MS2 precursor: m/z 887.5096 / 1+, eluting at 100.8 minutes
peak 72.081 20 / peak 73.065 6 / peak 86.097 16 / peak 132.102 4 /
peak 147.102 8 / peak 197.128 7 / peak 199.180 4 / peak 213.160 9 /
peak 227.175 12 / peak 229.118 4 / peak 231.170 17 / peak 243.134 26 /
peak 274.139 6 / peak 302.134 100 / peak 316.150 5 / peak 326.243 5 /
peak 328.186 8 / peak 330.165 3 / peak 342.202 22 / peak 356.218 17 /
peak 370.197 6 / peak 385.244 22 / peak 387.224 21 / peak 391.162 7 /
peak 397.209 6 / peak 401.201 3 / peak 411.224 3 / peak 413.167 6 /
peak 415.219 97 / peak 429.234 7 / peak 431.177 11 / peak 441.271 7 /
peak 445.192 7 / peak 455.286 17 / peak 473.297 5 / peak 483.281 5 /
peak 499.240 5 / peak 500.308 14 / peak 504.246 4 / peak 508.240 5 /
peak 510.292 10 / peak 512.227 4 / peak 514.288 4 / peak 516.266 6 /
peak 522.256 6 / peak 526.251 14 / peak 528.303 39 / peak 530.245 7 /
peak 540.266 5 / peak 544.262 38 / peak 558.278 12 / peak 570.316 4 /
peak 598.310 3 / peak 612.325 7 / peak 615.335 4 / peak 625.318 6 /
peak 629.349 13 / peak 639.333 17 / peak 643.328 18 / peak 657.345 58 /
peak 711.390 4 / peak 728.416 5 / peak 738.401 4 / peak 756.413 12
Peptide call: SDVILEVL - 99%
Modifications: none; Elemental formula: C40H70N8O14; Precursor error: +1.3 ppm; Bond coverage: 5 of 7; Protein match: Guanine nucleotide-binding protein-like 3-like protein (GNL3L, Q9NVN8); Location: 135-142; Observed mass: 886.502 Da; Order taken from the database: S1-V3
Ions assigned: 302.134 is b3, 415.219 is b4, 657.345 is b6, 528.303 is b5, 243.134 is int LE, 342.202 is y3-H2O, 387.224 is a4, 72.081 is imm. V, 231.170 is y2, 639.333 is b6-H2O, 455.286 is y4-H2O, 356.218 is int ILE, 86.097 is imm. L/I, 500.308 is a5, 629.349 is a6, 227.175 is int IL, 756.413 is b7, 510.292 is b5-H2O, 213.160 is y2-H2O, 328.186 is int DVI, 441.271 is int DVIL, 397.209 is b4-H2O, 274.139 is a3, 473.297 is y4, 326.243 is int VIL, 728.416 is a7, 738.401 is b7-H2O, 132.102 is y1, 229.118 is int EV, 199.180 is int IL-CO

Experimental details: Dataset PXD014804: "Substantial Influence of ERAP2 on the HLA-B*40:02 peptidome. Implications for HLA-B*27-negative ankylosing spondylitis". The sample was taken from Homo sapiens. The study asks how the aminopeptidase ERAP2 shapes the peptide repertoire presented by HLA-B*40:02, an MHC class I allele linked to ankylosing spondylitis. HLA-B*40:02-bound peptides from wild-type and CRISPR ERAP2-knockout C1R-B*40:02 transfectant cells were compared by label-free quantitative LC-MS/MS, with three independent preparations per cell line. These are peptides measured without any protease digest. Instrument used: Q Exactive. Fragmentation used: HCD.